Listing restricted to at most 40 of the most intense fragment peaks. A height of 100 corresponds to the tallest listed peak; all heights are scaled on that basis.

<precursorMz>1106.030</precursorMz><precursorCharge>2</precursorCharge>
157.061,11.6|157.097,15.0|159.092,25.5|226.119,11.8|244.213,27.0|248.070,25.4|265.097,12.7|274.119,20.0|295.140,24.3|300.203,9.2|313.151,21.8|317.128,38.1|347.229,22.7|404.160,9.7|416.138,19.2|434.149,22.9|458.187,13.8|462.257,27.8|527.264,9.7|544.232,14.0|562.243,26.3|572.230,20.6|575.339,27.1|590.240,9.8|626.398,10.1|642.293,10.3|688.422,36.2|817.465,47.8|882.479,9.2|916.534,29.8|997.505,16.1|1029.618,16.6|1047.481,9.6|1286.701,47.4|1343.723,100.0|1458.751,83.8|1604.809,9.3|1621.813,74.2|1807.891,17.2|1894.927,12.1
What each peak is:
- 347.229: y3
- 462.257: y4
- 575.339: y5
- 688.422: y6
- 817.465: y7
- 916.534: y8
- 1029.618: y9
- 1286.701: y11
- 1343.723: y12
- 1458.751: y13
- 1621.813: y14
- 1807.891: y15
- 1894.927: y16
- 157.097: b2
- 317.128: b3
- 404.160: b4
- 590.240: b5
- 572.230: b5-H2O
- 562.243: a5
- 248.070: internal C[+57.0215]S
- 274.119: internal SW
- 416.138: internal C[+57.0215]SW-H2O
- 434.149: internal C[+57.0215]SW
- 159.092: W immonium
Ranked matches:
  GVC[+57.0215]SWYDGPC[+57.0215]LVELLDSIK, 99%
Modifications: carbamidomethylation on C3 and carbamidomethylation on C10 | Calculated monoisotopic mass: 2210.0388 Da | Matched intensity: 78% | Bond coverage: 14 of 18 | Organism: Entamoeba histolytica | Order not fixed by the main ion series: G1-V2, P9-C10, S17-K19

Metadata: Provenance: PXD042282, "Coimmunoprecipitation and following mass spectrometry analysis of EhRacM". The sample was sourced from Entamoeba histolytica HM-1:IMSS. Recorded for this sample: strain: HM-1:IMSS; material: trophozoites; genotype: empty vector (pEhEx-HA mock); treatment: DSP crosslinking; medium: BIS medium; extract: anti-HA co-immunoprecipitation eluate. The proteins had been digested by trypsin. Instrument = Orbitrap Fusion Lumos.